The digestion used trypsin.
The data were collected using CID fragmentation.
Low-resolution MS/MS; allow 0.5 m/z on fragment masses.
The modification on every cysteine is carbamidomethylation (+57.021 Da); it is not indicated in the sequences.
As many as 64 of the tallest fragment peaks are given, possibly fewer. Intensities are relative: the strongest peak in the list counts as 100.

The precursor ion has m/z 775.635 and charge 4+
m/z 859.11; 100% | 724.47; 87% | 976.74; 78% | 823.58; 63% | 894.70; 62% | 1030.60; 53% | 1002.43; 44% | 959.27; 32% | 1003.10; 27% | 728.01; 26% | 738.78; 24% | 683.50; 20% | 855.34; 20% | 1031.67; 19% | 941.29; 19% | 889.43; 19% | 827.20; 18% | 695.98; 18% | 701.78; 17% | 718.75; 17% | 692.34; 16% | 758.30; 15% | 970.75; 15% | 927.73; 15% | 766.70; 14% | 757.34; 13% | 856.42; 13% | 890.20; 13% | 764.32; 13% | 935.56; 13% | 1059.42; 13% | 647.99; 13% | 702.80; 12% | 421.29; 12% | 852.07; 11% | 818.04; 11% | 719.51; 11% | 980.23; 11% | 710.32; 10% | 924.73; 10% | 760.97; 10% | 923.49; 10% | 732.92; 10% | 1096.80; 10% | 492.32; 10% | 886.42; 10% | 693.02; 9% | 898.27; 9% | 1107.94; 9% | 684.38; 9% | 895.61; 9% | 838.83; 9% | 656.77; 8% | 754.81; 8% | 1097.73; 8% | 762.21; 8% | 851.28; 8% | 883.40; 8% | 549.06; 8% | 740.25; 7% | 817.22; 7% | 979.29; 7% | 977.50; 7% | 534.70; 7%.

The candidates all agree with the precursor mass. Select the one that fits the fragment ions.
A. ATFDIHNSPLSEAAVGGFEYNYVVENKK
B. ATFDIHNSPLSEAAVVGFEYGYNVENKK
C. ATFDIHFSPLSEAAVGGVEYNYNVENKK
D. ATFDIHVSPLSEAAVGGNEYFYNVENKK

The answer is ATFDIHNSPLSEAAVVGFEYGYNVENKK, option B.

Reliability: 99%
Marked peaks: b9++ (492.32); b12++ (656.77); b13++ (692.34); y11++ (695.98); y12++ (724.47); b14++ (728.01); y14++ (823.58); b16++ (827.20); b17++ (855.34); y15++ (859.11); b8 (886.42); y16++ or y7 (894.70); y17++ (959.27); y26+++ (976.74); y18++ (1002.43); y19++ (1059.42); y20++ (1107.94)